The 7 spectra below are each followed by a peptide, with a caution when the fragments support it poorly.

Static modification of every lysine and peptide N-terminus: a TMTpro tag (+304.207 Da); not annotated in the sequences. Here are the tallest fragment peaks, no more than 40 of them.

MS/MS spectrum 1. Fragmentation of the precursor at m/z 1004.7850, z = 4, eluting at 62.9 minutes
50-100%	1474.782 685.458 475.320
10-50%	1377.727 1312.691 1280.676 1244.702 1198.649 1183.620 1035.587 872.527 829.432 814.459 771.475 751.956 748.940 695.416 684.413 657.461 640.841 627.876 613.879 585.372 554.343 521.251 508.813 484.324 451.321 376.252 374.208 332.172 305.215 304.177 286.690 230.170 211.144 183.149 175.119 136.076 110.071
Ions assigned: y1 = 175.119 | y7 = 829.432 | y11 = 1183.620 | y12 = 1280.676 | y12++ = 640.841 | y13 = 1377.727 | y14 = 1474.782 | b1 = 376.252 | b2 = 475.320 | b4 = 685.458 | b7++ = 508.813 | b9++ = 613.879 | b10++ = 695.416 | b11++ = 751.956 | a4 = 657.461 | internal PI-CO = 183.149 | internal PI = 211.144 | internal PPH = 332.172 | internal PIY = 374.208 | H immonium = 110.071 | Y immonium = 136.076 | cleaved tag = 305.215
Likeliest peptide: AVPIPPHPIYIPPSMM(+15.99)EHTLPPPPSGLPFNAQPR
Est. probability: 0.45
Other candidates: AVPIPPHPIYIPPSM(+15.99)MEHTLPPPPSGLPFNAQPR (0.45)
Localization is not certain.
Organism: Homo sapiens; Precursor neutral mass: 4015.111 Da

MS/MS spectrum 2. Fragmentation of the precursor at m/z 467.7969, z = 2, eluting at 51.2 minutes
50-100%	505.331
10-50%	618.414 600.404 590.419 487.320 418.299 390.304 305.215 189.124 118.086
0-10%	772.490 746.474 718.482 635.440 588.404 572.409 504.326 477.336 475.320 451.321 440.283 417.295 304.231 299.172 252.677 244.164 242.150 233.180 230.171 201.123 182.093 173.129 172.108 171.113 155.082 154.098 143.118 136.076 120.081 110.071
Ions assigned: y2 = 189.124 | b2 = 475.320 | b5 = 746.474 | y2-H2O = 171.113 | a5 = 718.482 | cleaved tag = 305.215
Likeliest peptide: VAGITGL
Est. probability: 0.45
Other candidates: VAGITGI (0.45); anything else (0.10)
The I/L forms fit the peaks equally well.
Precursor neutral mass: 933.579 Da

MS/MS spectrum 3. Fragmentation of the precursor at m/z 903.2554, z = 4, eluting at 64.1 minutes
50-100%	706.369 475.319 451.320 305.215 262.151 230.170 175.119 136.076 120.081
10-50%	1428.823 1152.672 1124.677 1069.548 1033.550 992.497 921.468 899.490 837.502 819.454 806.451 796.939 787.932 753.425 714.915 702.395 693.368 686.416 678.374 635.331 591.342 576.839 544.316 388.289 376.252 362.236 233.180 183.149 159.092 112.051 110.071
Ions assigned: y1 = 451.320 | b7++ = 544.316 | b10 = 1428.823 | b10++ = 714.915 | F immonium = 120.081 | cleaved tag = 305.215
Likeliest peptide: RFPDGIPLLDPIDDM(+15.99)GIQDQGLKK
Est. probability: 0.60
Other candidates: anything else (0.40)
Precursor neutral mass: 3608.992 Da

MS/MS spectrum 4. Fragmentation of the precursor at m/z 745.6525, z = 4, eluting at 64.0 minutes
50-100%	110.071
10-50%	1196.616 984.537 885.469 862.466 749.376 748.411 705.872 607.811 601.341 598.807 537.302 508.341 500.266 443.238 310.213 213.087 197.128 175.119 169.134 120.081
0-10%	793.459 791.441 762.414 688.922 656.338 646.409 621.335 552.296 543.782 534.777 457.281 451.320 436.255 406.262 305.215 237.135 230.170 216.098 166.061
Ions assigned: y1 = 175.119 | y5 = 601.341 | y6 = 748.411 | y7 = 885.469 | y7++ = 443.238 | y8 = 984.537 | y10 = 1196.616 | y10++ = 598.807 | b1 = 406.262 | b2 = 537.302 | b4 = 749.376 | b5 = 862.466 | b6++ = 500.266 | b7++ = 543.782 | b8++ = 607.811 | b9++ = 656.338 | b10++ = 705.872 | b11++ = 762.414 | b7-H2O++ = 534.777 | internal PV-CO = 169.134 | internal PV = 197.128 | internal PD = 213.087 | internal SQ = 216.098 | internal VH = 237.135 | internal PVL = 310.213 | internal PVLF = 457.281 | H immonium = 110.071 | F immonium = 120.081 | cleaved tag = 305.215
Likeliest peptide: TMPDLHSQPVLFIPDVHFANLQR
Est. probability: 0.99
Other candidates: n/a
Calculated monoisotopic mass: 2978.5761 Da; Organism: Homo sapiens; Precursor neutral mass: 2978.581 Da

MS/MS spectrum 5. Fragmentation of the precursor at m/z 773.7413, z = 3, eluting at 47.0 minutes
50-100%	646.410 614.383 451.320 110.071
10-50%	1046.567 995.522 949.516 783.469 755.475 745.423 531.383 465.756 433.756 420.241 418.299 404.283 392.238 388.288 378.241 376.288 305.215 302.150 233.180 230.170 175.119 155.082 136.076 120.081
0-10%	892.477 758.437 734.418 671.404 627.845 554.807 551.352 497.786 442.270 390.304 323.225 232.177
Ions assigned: y1 = 451.320 | y2 = 614.383 | y3 = 745.423 | y5 = 949.516 | y6 = 1046.567 | b1 = 418.299 | b2 = 531.383 | b3 = 646.410 | b4 = 783.469 | b4++ = 392.238 | b5++ = 465.756 | a1 = 390.304 | a4 = 755.475 | internal PG = 155.082 | internal PGF = 302.150 | H immonium = 110.071 | F immonium = 120.081 | Y immonium = 136.076 | cleaved tag = 305.215
Likeliest peptide: LLDHM(+15.99)QNTPGFMYK
Est. probability: 0.99
Other candidates: n/a
Calculated monoisotopic mass: 2318.2048 Da; Organism: Homo sapiens; Precursor neutral mass: 2318.202 Da

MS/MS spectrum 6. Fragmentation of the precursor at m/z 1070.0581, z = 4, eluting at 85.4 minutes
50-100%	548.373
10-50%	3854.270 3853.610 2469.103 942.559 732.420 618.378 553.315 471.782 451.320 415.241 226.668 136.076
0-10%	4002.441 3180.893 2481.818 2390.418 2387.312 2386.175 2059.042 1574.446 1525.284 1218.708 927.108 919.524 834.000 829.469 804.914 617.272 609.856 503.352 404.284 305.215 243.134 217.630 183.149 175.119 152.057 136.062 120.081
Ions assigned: y1 = 451.320 | y2 = 548.373 | b1 = 404.284 | b2 = 503.352 | b3 = 618.378 | b4 = 732.420 | b5 = 829.469 | b6 = 942.559 | b8 = 1218.708 | internal EL = 243.134 | Y immonium = 136.076 | cleaved tag = 305.215
Likeliest peptide: VVDNPIYLSDMGAALTGAESHELQDVLEETNIPK
Est. probability: 0.90
Other candidates: n/a
Calculated monoisotopic mass: 4276.2070 Da; Organism: Homo sapiens; Precursor neutral mass: 4276.203 Da

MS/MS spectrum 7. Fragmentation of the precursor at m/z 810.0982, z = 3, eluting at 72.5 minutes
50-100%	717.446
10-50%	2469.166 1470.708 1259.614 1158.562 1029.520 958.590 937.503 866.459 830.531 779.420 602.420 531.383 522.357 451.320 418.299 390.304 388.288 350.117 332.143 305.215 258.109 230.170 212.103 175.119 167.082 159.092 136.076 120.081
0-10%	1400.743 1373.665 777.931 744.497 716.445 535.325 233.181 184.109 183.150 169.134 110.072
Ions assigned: y1 = 175.119 | y6 = 779.420 | y7 = 866.459 | y8 = 1029.520 | y9 = 1158.562 | y10 = 1259.614 | y11 = 1373.665 | y12 = 1470.708 | b1 = 418.299 | b2 = 531.383 | b3 = 602.420 | b4 = 717.446 | b5 = 830.531 | b6 = 958.590 | a1 = 390.304 | internal PN-CO = 184.109 | internal PN = 212.103 | F immonium = 120.081 | Y immonium = 136.076 | cleaved tag = 305.215
Likeliest peptide: LIADLQPNTEYSFVLMNR
Est. probability: 0.99
Other candidates: n/a
Calculated monoisotopic mass: 2427.2793 Da; Organism: Homo sapiens; Precursor neutral mass: 2427.273 Da

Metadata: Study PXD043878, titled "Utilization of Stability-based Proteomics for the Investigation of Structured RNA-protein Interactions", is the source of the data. Source species: Homo sapiens. Enzyme used for proteolysis: trypsin. Run on Orbitrap Exploris 480, fragmented with HCD.